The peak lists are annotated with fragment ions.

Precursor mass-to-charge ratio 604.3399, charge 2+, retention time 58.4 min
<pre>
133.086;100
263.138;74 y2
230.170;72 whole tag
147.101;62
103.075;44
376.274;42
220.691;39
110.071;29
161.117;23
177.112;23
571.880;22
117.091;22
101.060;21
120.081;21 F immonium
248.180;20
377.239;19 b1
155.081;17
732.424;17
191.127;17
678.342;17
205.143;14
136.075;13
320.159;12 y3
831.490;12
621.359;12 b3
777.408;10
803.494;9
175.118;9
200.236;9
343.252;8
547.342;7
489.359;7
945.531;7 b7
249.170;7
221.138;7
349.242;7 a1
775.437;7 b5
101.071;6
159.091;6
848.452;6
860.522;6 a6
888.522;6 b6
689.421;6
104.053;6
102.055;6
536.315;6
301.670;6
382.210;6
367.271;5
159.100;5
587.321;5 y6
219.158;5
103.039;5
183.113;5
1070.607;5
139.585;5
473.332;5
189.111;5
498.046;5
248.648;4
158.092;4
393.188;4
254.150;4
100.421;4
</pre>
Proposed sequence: (tmt)-FPFPGLGPF [secure, 98%]
Mods: a TMT 6/10/11-plex tag on the N-terminus
Calculated mass: 1206.6640 Da
Precursor mass error: +1.0 ppm
Intensity explained: 25%
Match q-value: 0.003
Source protein: NAD(P)/FAD-dependent oxidoreductase (DQK91_13315, A0A6P1ZG25)
Protein positions: 356-364
Protein's organism: Oceanidesulfovibrio marinus
Neutral mass: 1206.665 Da
Cleavage: one end was not made by the enzyme
Order not fixed by the main ion series: P2-F3, P4-G5, P8-F9

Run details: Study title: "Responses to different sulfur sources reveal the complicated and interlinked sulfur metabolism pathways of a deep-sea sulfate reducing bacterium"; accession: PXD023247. Organism(s): Oceanidesulfovibrio marinus. Proteolysis was carried out with trypsin. The fragmentation method was HCD, and the measurements were made on Q Exactive Plus.